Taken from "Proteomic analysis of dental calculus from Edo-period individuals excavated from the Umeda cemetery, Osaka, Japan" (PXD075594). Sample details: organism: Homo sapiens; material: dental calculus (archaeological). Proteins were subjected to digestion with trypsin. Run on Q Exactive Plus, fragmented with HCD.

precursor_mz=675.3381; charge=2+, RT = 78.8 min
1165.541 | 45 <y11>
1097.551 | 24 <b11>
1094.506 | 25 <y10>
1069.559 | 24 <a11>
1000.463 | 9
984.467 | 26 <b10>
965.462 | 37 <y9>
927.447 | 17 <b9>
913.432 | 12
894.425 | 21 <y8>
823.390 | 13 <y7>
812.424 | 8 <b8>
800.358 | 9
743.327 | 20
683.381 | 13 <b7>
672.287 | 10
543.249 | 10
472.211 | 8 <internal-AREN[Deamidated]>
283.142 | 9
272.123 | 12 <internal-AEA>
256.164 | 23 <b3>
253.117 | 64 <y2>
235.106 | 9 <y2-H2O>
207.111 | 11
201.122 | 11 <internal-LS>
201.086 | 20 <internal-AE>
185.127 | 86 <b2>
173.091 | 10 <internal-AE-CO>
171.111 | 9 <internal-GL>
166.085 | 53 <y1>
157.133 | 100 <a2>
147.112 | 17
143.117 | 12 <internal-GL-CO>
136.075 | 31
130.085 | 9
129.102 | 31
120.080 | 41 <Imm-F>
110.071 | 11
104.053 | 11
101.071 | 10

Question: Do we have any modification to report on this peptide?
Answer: Yes, the following: deamidation on N9.

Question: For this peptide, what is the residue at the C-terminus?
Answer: Phenylalanine (F)

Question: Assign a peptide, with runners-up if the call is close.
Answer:
1. ALAEAAREN[Deamidated]GLSF, near certain, 99%

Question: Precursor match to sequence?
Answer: The calculated m/z comes out at 675.3384, for an error of -0.5 ppm.

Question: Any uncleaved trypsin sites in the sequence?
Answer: Total missed: 1 (after R7).

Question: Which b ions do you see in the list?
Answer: b2, b3, b7, b8, b9, b10 and b11.